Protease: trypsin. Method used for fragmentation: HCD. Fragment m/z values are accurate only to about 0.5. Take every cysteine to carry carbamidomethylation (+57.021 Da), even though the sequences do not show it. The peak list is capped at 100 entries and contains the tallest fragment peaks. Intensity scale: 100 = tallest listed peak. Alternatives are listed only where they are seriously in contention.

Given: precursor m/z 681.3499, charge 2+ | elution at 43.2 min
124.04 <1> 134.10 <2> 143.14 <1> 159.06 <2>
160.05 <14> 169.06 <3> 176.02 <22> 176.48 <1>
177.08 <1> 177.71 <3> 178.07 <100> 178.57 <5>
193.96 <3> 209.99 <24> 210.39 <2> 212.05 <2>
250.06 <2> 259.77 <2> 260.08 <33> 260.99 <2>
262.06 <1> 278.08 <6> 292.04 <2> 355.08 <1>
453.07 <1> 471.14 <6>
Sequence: no confident match
Precursor neutral mass: 1360.685 Da